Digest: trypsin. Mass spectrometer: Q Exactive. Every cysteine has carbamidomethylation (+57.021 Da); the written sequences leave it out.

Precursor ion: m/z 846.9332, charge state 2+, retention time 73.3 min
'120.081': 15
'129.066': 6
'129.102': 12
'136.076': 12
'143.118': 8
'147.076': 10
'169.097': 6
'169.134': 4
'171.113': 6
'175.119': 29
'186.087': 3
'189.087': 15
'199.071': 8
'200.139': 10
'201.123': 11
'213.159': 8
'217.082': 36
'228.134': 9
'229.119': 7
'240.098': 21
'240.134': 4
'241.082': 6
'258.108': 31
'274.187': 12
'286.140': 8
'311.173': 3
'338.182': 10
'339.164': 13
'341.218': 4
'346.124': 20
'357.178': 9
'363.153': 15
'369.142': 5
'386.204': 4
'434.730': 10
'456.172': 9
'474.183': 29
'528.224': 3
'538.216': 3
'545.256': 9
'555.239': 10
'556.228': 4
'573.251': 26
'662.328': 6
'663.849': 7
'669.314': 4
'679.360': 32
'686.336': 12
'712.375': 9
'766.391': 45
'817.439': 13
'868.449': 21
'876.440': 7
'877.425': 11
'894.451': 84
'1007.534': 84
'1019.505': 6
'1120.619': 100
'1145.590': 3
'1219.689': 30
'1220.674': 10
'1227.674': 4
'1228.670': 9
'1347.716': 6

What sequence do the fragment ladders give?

The uncharged mass of the precursor at m/z 846.9332 (2+) is 1691.852 Da.

y ladder as read from the C-terminus, with water plus a proton (19.018) as the base:
y1 175.119: +156.101 = R
y2 338.182: +163.063 = Y
y? 679.360: +341.178 = a gap, not read here
y? 766.391: +87.031 = S
y? 894.451: +128.060 = Q
y? 1007.534: +113.083 = L/I
y? 1120.619: +113.085 = L/I
y? 1219.689: +99.070 = V
Intact peptide (MH+) less the final y ion: 473.17 = a gap, not read here

The b series is read from the N-terminus and starts from a proton (1.007):
b2 217.082: +216.075 = a gap that may be D + T, or E + S (this step gives no order)
b3 346.124: +129.042 = E
b4 474.183: +128.059 = Q
b5 573.251: +99.068 = V
b6 686.336: +113.085 = L/I

These steps get as far as <216.075>EQVLLQS<341.178>YR, leaving the gaps open. L = Leu or Ile.

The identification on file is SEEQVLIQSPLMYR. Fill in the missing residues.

- SE: calculated 216.075, observed 216.075
- PLM: calculated 341.177, observed 341.178
The whole peptide comes to 1691.855 Da, against 1691.852 measured.

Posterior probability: 99%
Assigned peaks: 136.076 immonium Y | 175.119 y1 | 189.087 a2 | 199.071 b2-18 | 200.139 internal QV-28 | 213.159 internal VL | 217.082 b2 | 228.134 internal QV | 240.098 internal EQ-18 | 258.108 internal EQ | 338.182 y2 | 339.164 internal EQV-18 | 341.218 internal QVL | 346.124 b3 | 357.178 internal EQV | 456.172 b4-18 | 474.183 b4 | 545.256 a5 | 555.239 b5-18 | 556.228 b5-17 | 573.251 b5 | 662.328 y5-17 | 669.314 b6-17 | 679.360 y5 | 686.336 b6 | 766.391 y6 | 876.440 y7-18 | 877.425 y7-17 | 894.451 y7 | 1007.534 y8 | 1120.619 y9 | 1219.689 y10